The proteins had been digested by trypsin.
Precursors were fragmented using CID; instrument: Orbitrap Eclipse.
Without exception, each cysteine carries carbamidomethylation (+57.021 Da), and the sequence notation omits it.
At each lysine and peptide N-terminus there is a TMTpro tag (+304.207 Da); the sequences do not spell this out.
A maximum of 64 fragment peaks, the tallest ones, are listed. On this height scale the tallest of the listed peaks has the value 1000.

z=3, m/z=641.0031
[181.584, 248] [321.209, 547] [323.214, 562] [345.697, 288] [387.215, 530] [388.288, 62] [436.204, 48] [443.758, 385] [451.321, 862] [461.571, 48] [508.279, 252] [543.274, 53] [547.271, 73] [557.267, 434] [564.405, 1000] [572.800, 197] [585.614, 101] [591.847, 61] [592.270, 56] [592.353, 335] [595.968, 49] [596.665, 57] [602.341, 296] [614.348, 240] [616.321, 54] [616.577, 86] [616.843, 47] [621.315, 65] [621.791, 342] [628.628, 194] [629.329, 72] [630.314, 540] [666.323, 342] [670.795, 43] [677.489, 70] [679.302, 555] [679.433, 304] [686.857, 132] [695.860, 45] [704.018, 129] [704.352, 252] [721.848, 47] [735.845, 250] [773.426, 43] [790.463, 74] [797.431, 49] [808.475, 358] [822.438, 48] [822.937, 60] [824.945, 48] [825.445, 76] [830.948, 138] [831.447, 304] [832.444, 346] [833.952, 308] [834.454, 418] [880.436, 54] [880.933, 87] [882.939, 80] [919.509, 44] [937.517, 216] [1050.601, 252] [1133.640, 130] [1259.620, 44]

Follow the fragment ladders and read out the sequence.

The precursor's neutral mass is 1919.987 Da, given m/z 641.0031 and charge 3+.

Reading the y ions from the C-terminus, with water plus a proton (19.018) as the start:
y1 451.321: +432.303 = K(+304.21)
y2 564.405: +113.084 = L/I
y3 679.433: +115.028 = D
y4 808.475: +129.042 = E
y5 937.517: +129.042 = E
y6 1050.601: +113.084 = L/I
From the last y ion to the whole peptide (MH+): 870.39 = an unassigned stretch

So far the sequence reads {870.39}LEEDLK, with masses in place of the unread parts. L stands for leucine or isoleucine, which have the same mass.

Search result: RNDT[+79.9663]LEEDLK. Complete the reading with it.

Gap 870.39 -> [+304.2071]-RNDT[+79.9663] (870.392)
Peptide mass: 1919.985 Da (calculated).

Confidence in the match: 0.99
Marked peaks:
451.321	y1
564.405	y2
679.433	y3
808.475	y4
937.517	y5
1050.601	y6
345.697	b3++
436.204	b4++
557.267	b6++
621.791	b7++
679.302	b8++
735.845	b9++
790.463	y4-H2O
919.509	y5-H2O
1133.640	y7-H3PO4
721.848	y9-H2O++
773.426	b4-H3PO4
387.215	b4-H3PO4++
443.758	b5-H3PO4++
508.279	b6-H3PO4++
572.800	b7-H3PO4++
1259.620	b8-H3PO4
630.314	b8-H3PO4++
670.795	b8-NH3++
686.857	b9-H3PO4++